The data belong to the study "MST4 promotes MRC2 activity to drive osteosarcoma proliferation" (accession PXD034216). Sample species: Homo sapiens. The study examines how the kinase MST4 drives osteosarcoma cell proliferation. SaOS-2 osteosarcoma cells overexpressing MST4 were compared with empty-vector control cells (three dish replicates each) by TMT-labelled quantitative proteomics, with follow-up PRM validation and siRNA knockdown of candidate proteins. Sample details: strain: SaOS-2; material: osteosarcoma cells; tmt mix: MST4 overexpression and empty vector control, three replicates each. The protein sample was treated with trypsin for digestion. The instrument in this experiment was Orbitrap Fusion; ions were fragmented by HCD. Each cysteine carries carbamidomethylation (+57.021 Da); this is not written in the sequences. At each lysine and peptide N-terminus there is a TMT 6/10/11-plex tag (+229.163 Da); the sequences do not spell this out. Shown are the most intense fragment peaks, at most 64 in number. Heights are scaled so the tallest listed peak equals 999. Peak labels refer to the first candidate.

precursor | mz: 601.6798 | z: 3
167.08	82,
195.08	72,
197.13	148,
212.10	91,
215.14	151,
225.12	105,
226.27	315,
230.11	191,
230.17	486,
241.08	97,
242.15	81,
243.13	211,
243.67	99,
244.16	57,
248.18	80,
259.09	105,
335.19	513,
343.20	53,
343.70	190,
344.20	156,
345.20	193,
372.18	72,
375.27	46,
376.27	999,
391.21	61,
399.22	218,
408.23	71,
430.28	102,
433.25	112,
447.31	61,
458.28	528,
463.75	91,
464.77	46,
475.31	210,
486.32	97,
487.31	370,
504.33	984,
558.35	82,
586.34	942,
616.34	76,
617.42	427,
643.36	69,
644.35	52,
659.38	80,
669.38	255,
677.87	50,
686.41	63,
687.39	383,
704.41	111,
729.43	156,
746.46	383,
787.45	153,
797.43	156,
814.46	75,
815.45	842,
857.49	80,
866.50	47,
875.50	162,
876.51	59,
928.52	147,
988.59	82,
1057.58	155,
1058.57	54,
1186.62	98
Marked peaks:
376.27	y1
504.33	y2
617.42	y3
746.46	y4
875.50	y5
988.59	y6
345.20	b1
458.28	b2
586.34	b3
687.39	b4
815.45	b5
928.52	b6
1186.62	b8
487.31	y2-NH3
244.16	y2-NH3^2
729.43	y4-NH3
857.49	y5-H2O
669.38	b4-H2O
797.43	b5-H2O
430.28	a2
558.35	a3
787.45	a5
212.10	int QT-H2O
215.14	int LE-CO
225.12	int LE-H2O
230.11	int QT
241.08	int EE-H2O
242.15	int LQ
243.13	int LE
259.09	int EE
372.18	int LEE
230.17	whole tag
Ranking:
  DLQTQLEELQK (secure)
Formula: C73[13C]8H137N17[15N]2O26
Bonds covered: 10 of 10
Neutral mass: 1802.018 Da